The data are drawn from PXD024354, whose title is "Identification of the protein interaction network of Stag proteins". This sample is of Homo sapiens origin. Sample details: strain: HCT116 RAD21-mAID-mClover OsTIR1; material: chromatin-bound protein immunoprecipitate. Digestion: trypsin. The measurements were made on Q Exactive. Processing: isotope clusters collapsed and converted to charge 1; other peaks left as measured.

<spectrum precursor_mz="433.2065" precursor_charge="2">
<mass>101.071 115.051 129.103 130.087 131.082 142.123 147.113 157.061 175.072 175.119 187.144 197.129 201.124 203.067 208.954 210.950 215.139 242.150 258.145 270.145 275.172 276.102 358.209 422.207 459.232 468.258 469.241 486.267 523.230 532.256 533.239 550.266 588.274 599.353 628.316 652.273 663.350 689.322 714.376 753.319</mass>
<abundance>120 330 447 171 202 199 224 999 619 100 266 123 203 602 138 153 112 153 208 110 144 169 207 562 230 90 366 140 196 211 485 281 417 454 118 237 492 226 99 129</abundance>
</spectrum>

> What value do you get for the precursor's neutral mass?
864.398 Da, i.e. (m/z − 1.00728) × 2.

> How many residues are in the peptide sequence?
Length: 7 residues.

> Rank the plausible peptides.
SDLQM[Oxidation]QK
Certainty: 99%
Not ruled out: none

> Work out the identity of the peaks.
a(2) 175.072
b(2) 203.067
y(3) 422.207
y(5) 663.350
y(4)-NH3 533.239
y(5)-CH4SO 599.353
y(1)-H2O 129.103
y(4) 550.266
y(1) 147.113
y(4)-H2O 532.256
y(2)-NH3 258.145
y(3)-CH4SO 358.209
y(1)-NH3 130.087
y(2) 275.172
y(4)-CH4SO 486.267
imm Q 101.071
y(6)-CH4SO 714.376

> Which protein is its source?
Probable rRNA-processing protein EBP2 (EBNA1BP2, Q99848), residues 143 to 149.

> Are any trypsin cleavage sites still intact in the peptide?
There are none.

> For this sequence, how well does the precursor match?
The calculated m/z equals 433.2078; accordingly, the error equals -3.1 ppm.